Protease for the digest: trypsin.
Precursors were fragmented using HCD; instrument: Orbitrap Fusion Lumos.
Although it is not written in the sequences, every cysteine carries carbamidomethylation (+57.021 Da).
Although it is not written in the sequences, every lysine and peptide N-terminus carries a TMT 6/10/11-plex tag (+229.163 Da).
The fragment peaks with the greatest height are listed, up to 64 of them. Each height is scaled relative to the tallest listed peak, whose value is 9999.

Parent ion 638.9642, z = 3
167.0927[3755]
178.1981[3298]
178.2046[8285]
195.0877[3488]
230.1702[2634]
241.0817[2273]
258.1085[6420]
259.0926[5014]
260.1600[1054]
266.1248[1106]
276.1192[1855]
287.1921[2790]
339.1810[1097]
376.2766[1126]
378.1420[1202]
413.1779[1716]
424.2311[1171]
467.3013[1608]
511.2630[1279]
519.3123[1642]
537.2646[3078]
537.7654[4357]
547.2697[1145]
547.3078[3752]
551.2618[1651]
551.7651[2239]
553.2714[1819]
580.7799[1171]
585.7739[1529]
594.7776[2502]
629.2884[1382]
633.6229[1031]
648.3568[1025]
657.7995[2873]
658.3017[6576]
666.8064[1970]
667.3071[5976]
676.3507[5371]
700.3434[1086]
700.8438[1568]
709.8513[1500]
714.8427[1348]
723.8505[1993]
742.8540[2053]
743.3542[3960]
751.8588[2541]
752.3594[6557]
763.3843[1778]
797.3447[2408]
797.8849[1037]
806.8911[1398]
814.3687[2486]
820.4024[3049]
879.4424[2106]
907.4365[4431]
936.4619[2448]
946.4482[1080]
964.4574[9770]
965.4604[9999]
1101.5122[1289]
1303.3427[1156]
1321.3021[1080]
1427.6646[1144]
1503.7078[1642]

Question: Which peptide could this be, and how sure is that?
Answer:
1. GPYESGSGHSSGLGHQE, 0.99

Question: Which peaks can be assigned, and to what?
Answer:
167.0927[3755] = int GH-CO
178.1981[3298] = ?
178.2046[8285] = ?
195.0877[3488] = int GH
230.1702[2634] = intact tag
241.0817[2273] = ?
258.1085[6420] = y2-H2O
259.0926[5014] = y2-NH3
260.1600[1054] = ?
266.1248[1106] = int HQ
276.1192[1855] = y2
287.1921[2790] = b1
339.1810[1097] = ?
376.2766[1126] = ?
378.1420[1202] = ?
413.1779[1716] = y3
424.2311[1171] = ?
467.3013[1608] = ?
511.2630[1279] = ?
519.3123[1642] = a3
537.2646[3078] = ?
537.7654[4357] = ?
547.2697[1145] = ?
547.3078[3752] = b3
551.2618[1651] = b9^2+
551.7651[2239] = b9^2+ M+1
553.2714[1819] = ?
580.7799[1171] = ?
585.7739[1529] = b10-H2O^2+
594.7776[2502] = b10^2+
629.2884[1382] = b11-H2O^2+
633.6229[1031] = ?
648.3568[1025] = a4
657.7995[2873] = b12-H2O^2+
658.3017[6576] = ?
666.8064[1970] = b12^2+
667.3071[5976] = ?
676.3507[5371] = b4
700.3434[1086] = ?
700.8438[1568] = ?
709.8513[1500] = ?
714.8427[1348] = ?
723.8505[1993] = ?
742.8540[2053] = b14-H2O^2+
743.3542[3960] = ?
751.8588[2541] = b14^2+
752.3594[6557] = ?
763.3843[1778] = b5
797.3447[2408] = y8-NH3
797.8849[1037] = ?
806.8911[1398] = ?
814.3687[2486] = y8
820.4024[3049] = b6
879.4424[2106] = a7
907.4365[4431] = b7
936.4619[2448] = a8
946.4482[1080] = b8-H2O
964.4574[9770] = b8
965.4604[9999] = b8 M+1
1101.5122[1289] = b9
1303.3427[1156] = ?
1321.3021[1080] = ?
1427.6646[1144] = b13-H2O
1503.7078[1642] = ?

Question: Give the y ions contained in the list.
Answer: y2, y3 and y8.

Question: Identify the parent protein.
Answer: Hornerin (HRNR, Q86YZ3, Homo sapiens), residues 572 to 588.